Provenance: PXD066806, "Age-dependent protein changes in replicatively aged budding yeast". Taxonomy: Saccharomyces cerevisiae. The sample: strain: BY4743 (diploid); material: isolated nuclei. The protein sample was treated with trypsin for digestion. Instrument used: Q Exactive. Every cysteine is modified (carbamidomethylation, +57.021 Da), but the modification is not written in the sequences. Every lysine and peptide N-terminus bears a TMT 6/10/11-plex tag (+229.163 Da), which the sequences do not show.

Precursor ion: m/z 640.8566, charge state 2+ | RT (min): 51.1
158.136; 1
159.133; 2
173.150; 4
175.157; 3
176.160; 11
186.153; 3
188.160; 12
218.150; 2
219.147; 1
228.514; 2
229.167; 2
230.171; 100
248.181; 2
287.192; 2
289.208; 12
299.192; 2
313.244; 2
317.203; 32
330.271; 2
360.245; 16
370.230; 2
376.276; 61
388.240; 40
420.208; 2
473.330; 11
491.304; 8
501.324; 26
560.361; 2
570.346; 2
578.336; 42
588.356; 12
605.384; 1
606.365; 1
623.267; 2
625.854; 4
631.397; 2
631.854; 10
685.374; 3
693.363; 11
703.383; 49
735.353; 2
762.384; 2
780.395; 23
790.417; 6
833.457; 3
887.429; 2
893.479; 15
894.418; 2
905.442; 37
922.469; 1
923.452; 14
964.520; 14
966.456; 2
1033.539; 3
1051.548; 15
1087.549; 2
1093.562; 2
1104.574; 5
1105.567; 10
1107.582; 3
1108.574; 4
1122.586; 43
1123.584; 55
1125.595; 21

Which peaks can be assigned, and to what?
y1+ = 376.276; y2+ = 491.304; y3+ = 578.336; y4+ = 693.363; y5+ = 780.395; y6+ = 893.479; y7+ = 964.520; b1+ = 317.203; b2+ = 388.240; b3+ = 501.324; b4+ = 588.356; b5+ = 703.383; b6+ = 790.417; b7+ = 905.442; y5-H2O+ = 762.384; b2-H2O+ = 370.230; b4-H2O+ = 570.346; b5-H2O+ = 685.374; b7-H2O+ = 887.429; a1+ = 289.208; a2+ = 360.245; a3+ = 473.330; a4+ = 560.361; precursor-H2O++ = 631.854; whole tag = 230.171

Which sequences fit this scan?
1. SALSDSDK: 0.99

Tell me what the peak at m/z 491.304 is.
The peak at m/z 491.304 comes from y2+, that is, the last 2 residues (DK), charge 1+.